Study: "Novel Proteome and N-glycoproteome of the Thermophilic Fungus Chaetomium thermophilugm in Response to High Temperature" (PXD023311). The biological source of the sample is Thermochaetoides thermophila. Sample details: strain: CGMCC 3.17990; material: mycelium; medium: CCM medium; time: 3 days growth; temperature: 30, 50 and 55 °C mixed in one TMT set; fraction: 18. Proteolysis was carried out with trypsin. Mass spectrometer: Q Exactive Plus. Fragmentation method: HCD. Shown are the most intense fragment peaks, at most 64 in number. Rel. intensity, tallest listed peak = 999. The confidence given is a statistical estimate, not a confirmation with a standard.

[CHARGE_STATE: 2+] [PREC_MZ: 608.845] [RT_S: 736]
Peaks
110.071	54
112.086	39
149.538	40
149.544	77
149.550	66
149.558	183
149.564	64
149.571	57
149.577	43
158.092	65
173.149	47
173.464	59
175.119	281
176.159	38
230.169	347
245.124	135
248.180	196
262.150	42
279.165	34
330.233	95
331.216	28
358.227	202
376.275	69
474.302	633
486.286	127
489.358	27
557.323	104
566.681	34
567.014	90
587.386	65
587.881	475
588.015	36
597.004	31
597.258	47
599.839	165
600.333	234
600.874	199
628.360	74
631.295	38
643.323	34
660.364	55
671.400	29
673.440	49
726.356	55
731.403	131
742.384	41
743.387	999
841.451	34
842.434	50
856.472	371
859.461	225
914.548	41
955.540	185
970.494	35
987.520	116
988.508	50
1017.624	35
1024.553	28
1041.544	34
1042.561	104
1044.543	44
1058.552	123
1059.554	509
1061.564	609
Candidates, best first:
  [+229.1629]-QQAADLVSR [99%]
Chemical formula: C48[13C]4H90N15[15N]O17 | Matched intensity: 55% | Bonds covered: 8 of 8 | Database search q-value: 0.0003 | From protein: TOG domain-containing protein (CTHT_0003510, G0RZM7) | Measured neutral mass: 1215.675 Da | Residues whose order the peaks leave open: none
Peak annotations: 112.086 Imm-R-NH3, 158.092 y1-NH3, 175.119 y1, 230.169 whole tag, 245.124 y2-NH3, 262.150 y2, 330.233 a1, 358.227 b1, 474.302 y4, 486.286 b2, 557.323 b3, 599.839 precursor-H2O²⁺, 600.333 precursor-NH3²⁺, 628.360 b4, 660.364 y6, 726.356 b5-NH3, 731.403 y7, 743.387 b5, 841.451 y8-H2O, 842.434 y8-NH3, 856.472 b6, 859.461 y8, 955.540 b7, 1024.553 b8-H2O, 1042.561 b8